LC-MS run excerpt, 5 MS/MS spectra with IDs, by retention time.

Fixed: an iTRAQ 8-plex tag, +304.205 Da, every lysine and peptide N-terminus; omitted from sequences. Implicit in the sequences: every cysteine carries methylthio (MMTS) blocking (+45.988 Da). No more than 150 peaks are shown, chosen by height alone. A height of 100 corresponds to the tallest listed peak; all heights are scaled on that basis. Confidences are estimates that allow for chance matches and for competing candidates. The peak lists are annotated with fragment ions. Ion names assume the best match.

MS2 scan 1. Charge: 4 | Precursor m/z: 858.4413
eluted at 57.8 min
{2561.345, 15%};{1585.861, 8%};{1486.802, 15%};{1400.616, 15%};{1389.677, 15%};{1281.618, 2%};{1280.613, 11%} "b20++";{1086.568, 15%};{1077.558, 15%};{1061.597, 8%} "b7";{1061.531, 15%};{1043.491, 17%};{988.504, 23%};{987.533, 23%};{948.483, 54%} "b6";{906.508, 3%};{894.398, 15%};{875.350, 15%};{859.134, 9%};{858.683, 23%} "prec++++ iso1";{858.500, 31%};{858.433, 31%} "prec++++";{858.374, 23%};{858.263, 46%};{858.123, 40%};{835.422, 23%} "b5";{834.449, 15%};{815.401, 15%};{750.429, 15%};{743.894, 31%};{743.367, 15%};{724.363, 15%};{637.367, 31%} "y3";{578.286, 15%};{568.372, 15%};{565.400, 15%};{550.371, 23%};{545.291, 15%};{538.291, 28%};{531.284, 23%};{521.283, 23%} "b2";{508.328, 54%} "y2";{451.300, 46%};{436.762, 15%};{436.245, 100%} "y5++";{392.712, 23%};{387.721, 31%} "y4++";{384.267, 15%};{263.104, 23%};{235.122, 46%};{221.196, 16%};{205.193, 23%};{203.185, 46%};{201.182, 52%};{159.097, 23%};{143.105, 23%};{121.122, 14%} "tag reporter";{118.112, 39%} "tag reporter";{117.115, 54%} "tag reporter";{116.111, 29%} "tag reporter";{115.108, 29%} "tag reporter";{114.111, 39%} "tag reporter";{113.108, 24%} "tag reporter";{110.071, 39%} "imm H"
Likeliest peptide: TDEQGLIVEDLVEEVGREEDPHEGK
How sure: 90%
PTMs: only the fixed ones; Calculated mass: 3429.7361 Da; Mass error: -0.0 ppm; Bond coverage: 8 of 24; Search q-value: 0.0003; Protein's organism: Homo sapiens

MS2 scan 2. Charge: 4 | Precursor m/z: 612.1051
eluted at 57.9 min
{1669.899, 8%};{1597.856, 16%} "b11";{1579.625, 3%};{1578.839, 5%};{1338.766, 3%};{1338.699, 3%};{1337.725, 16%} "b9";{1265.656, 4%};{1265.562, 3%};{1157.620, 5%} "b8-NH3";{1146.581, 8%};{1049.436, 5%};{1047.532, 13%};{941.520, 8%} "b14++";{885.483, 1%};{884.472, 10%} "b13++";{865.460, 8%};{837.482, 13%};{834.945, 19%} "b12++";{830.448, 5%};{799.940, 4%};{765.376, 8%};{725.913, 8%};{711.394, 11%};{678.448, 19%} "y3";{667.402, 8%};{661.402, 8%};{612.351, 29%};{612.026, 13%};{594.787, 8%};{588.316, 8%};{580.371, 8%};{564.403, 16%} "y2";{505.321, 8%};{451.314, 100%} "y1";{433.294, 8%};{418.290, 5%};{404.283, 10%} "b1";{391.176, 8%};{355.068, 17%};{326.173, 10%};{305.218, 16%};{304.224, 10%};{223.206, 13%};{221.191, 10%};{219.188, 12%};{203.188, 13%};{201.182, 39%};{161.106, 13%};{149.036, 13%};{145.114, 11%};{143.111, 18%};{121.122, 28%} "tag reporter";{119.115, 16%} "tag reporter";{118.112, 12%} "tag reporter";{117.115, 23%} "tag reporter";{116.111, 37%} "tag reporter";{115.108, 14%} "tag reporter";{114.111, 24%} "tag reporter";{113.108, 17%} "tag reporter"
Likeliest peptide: VGIDDVRDYLFAVNIK
How sure: 90%
PTMs: only the fixed ones; Calculated mass: 2444.3889 Da; Mass error: +1.0 ppm; Bond coverage: 7 of 15; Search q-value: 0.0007; Protein's organism: Homo sapiens

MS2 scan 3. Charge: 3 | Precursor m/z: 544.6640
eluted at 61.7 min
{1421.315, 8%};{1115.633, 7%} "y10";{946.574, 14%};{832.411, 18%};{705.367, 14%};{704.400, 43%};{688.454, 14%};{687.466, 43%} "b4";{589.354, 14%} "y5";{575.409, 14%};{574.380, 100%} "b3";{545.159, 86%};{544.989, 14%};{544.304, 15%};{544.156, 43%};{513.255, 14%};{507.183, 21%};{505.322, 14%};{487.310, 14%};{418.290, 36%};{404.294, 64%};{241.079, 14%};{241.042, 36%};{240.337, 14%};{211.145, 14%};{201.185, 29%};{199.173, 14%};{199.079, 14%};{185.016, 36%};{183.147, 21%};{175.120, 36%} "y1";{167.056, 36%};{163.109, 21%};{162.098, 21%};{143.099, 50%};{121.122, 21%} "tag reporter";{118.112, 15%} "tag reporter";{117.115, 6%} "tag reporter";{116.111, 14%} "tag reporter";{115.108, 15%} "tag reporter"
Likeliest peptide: VIGILQDGFPIR
How sure: 90%
PTMs: only the fixed ones; Calculated mass: 1630.9713 Da; Mass error: -0.7 ppm; Bond coverage: 5 of 11; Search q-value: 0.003; Protein's organism: Homo sapiens

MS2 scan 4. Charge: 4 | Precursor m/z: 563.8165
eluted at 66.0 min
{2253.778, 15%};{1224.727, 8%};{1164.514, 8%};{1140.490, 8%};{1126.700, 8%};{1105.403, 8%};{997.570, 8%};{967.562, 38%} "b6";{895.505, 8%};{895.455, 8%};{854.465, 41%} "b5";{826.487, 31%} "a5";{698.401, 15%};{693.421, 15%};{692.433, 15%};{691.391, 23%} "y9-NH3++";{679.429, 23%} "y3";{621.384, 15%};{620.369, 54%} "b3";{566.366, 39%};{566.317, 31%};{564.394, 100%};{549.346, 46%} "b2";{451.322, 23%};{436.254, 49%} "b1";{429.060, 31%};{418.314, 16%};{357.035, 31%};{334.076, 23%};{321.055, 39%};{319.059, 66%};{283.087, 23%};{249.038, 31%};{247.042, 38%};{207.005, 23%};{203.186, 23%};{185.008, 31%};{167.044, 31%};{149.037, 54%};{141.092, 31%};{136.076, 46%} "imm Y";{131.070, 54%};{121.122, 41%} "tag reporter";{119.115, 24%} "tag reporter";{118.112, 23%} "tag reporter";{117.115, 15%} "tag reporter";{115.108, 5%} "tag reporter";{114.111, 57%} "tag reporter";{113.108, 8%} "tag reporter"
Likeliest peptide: MLAAYLYEVSQLKD
How sure: 90%
PTMs: only the fixed ones; Calculated mass: 2251.2384 Da; Mass error: -0.7 ppm; Bond coverage: 6 of 13; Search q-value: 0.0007; Protein's organism: Homo sapiens

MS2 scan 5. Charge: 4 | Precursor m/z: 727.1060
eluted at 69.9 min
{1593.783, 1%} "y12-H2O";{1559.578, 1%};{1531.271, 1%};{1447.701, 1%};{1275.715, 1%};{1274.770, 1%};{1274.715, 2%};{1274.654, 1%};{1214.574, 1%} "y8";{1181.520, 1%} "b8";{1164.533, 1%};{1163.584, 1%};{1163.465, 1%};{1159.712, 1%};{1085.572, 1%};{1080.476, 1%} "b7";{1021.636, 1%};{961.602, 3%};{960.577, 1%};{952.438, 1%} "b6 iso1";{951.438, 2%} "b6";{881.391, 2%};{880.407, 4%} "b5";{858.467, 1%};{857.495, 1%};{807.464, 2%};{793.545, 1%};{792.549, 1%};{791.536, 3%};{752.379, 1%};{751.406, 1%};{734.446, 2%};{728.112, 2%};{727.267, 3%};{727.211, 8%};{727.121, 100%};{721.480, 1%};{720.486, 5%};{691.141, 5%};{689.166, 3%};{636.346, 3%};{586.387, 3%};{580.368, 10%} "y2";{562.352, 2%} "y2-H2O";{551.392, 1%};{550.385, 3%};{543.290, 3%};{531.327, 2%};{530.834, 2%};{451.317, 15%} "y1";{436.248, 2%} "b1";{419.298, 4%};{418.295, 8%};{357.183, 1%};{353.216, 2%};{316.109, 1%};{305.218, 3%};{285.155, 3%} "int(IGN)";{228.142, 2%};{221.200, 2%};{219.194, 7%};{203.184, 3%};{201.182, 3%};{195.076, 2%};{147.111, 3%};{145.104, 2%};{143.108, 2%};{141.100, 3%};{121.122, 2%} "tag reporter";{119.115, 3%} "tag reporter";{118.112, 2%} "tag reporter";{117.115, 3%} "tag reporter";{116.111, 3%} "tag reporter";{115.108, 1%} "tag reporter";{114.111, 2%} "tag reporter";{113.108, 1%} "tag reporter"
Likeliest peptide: MAEDEAETIGNLIEECGGLEK
How sure: 90%
PTMs: only the fixed ones; Calculated mass: 2904.4016 Da; Mass error: -2.3 ppm; Bond coverage: 8 of 20; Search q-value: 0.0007; Protein's organism: Homo sapiens

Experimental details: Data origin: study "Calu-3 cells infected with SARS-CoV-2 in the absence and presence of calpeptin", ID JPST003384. The sample was prepared from Homo sapiens. Sample details: strain: Calu-3; material: cells. The digest was prepared with trypsin. Instrument used: TripleTOF 5600.